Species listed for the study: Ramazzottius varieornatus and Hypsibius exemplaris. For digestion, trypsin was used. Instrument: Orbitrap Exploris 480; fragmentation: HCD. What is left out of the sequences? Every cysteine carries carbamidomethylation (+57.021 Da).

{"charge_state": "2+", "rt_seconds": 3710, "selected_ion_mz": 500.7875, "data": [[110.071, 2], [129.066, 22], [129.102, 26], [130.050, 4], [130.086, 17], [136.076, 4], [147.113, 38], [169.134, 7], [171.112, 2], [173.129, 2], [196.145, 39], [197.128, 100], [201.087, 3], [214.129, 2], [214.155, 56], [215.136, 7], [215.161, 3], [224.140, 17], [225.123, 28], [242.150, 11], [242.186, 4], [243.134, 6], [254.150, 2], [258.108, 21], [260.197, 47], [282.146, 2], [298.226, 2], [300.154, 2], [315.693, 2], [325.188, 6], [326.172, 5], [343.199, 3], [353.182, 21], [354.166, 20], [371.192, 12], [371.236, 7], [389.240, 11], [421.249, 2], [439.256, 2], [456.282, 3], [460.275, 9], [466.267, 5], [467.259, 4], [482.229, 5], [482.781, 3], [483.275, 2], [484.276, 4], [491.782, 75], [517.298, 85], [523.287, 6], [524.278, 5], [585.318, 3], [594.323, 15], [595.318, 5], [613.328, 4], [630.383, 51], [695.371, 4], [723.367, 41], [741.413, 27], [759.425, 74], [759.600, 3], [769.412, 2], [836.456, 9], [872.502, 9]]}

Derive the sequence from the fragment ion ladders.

Taking the precursor at m/z 500.7875 with its charge of 2+, we get a neutral mass of 999.560 Da.

y ladder as read from the C-terminus, with water plus a proton (19.018) as the base:
y1 147.113: +128.095 = K
y2 260.197: +113.084 = L/I
y3 389.240: +129.043 = E
y4 460.275: +71.035 = A
y5 517.298: +57.023 = G
y6 630.383: +113.085 = L/I
y7 759.425: +129.042 = E
y8 872.502: +113.077 = L/I
Delta (MH+ - last y): 128.07 = Q

b series, N-terminal end first, starting from the mass of a proton (1.007):
b2 242.150: +241.143 = possibly L/I + Q
b3 371.192: +129.042 = E
b4 484.276: +113.084 = L/I

Assigned peptide QIELGAELK, theoretical mass 999.560 Da. Telling L from I takes more than these masses.

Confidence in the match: almost certain
Explained peaks: y1 (147.11), y2 (260.20), y3 (389.24), y4 (460.28), y5 (517.30), y6 (630.38), y6^2+ (315.69), y7 (759.43), y8 (872.50), b2 (242.15), b3 (371.19), b4 (484.28), y1-18 (129.10), y1-17 (130.09), y2-18 (242.19), y7-18 (741.41), b2-18 (224.14), b2-17 (225.12), b3-18 (353.18), b3-17 (354.17), b4-18 (466.27), b5-18 (523.29), b6-18 (594.32), b7-18 (723.37), b8-18 (836.46), a2 (214.16), a3 (343.20), a4 (456.28), parent-18^2+ (491.78), GA internal (129.07), LG internal (171.11), AE internal (201.09), IE internal (243.13), GAE internal (258.11), ELG-18 internal (282.15), ELG internal (300.15), a2 isotope (215.16)